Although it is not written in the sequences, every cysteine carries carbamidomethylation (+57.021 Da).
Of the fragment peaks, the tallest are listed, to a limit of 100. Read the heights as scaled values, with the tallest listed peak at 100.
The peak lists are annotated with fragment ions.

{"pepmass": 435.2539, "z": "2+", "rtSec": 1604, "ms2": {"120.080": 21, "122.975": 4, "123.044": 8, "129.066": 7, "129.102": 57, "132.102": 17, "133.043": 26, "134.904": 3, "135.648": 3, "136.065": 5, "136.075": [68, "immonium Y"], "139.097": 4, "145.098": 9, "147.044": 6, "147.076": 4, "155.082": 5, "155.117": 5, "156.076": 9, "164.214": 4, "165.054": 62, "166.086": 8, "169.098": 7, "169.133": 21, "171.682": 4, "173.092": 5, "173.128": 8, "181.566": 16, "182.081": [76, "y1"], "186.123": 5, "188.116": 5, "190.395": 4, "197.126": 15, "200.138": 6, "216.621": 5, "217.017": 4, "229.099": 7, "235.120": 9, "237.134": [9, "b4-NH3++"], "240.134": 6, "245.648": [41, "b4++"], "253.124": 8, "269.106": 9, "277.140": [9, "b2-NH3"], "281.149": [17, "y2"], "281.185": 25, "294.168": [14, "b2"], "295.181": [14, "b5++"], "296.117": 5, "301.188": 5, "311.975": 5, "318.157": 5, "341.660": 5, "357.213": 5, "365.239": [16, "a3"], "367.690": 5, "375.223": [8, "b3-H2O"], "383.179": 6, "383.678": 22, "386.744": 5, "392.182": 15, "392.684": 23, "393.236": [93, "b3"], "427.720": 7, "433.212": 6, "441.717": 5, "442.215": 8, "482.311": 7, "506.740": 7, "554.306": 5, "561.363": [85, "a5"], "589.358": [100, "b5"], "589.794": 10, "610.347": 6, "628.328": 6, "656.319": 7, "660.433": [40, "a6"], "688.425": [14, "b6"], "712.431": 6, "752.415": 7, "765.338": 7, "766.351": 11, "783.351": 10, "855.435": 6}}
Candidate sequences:
* RHVPVVY [98%]
Modified residues: none
Calculated monoisotopic mass: 868.4919 Da
Share of listed intensity explained: 48%
Bond coverage: 5 of 6
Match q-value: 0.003
Source protein: Cytoplasmic dynein 1 heavy chain 1 (DYNC1H1, Q14204)
Position in protein: 2729-2735
Taxon: Homo sapiens
Order not shown by the fragments: R1-H2

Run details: Sampled organism(s): Homo sapiens. Protease used: chymotrypsin. MS2 spectra: HCD, acquired on Orbitrap Eclipse.